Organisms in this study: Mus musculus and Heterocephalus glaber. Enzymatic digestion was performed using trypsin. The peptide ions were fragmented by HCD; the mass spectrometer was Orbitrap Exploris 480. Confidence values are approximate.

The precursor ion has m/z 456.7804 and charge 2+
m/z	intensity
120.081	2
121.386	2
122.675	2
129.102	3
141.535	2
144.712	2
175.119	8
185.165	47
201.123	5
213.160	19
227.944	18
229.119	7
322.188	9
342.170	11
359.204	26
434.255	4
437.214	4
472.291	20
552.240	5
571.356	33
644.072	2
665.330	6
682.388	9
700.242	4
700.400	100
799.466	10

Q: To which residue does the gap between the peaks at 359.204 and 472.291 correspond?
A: The interval measures 113.087 and matches leucine or isoleucine (L/I), residue mass 113.084.

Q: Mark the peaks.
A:
175.119: y1 +R
359.204: y3 +PS
472.291: y4 +I
571.356: y5 +V
700.400: y6 +E
799.466: y7 +V
213.160: b2 +LV
682.388: y6-18
185.165: a2
201.123: internal-VE-28
229.119: internal-VE

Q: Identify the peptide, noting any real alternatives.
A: LVEVIPSR
Match confidence: secure

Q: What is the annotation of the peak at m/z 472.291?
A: m/z 472.291: y4, the last 4 residues (IPSR), charge 1+.

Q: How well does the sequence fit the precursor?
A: The m/z should be 456.7793 in theory, so the error is +2.4 ppm.

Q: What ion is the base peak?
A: m/z 700.400 is identified as y6, representing the last 6 residues (EVIPSR), charge 1+.

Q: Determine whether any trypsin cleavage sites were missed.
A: The peptide contains none.